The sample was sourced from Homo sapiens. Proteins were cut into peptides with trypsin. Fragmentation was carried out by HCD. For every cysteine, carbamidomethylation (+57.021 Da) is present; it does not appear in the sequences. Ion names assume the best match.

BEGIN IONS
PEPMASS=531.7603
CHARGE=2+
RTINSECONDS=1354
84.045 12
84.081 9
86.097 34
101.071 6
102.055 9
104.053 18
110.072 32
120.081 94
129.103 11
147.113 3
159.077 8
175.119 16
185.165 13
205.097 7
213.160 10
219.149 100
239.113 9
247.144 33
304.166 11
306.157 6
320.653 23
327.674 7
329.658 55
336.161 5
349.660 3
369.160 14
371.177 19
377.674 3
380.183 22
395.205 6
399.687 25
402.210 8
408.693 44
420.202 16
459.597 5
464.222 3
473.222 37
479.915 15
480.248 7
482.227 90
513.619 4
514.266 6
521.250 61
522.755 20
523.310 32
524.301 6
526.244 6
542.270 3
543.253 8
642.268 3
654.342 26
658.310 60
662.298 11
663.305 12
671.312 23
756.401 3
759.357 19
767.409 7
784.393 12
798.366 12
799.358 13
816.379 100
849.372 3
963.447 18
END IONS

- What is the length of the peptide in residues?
  The peptide has 9 residues.

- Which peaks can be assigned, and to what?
  y1+ +R (175.119), y2+ +M (306.157), y3+ +N (420.202), y4+ +T (521.250), y5+ +H (658.310), y5++ (329.658), y6+ +T (759.357), y6++ (380.183), y7+ +G (816.379), y7++ (408.693), y8+ +F (963.447), y8++ (482.227), b2+ +VF (247.144), b3+ +G (304.166), b5+ +TH (542.270), y5-H2O++ (320.653), y6-H2O++ (371.177), y7-H2O+ (798.366), y7-NH3+ (799.358), y7-H2O++ (399.687), y8-H2O++ (473.222), a2+ (219.149), prec-H2O++ (522.755), internal GT (159.077), internal FG (205.097), internal TH (239.113), imm(M) (104.053), imm(H) (110.072), imm(F) (120.081)

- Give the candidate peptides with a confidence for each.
  VFGTHTNMR - 99%

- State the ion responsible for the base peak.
  m/z 816.379, ion y7+, the last 7 residues (GTHTNMR), charge 1+.

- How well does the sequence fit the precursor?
  We calculate m/z 531.7611, so the error is -1.5 ppm.

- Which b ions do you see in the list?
  b2, b3 and b5.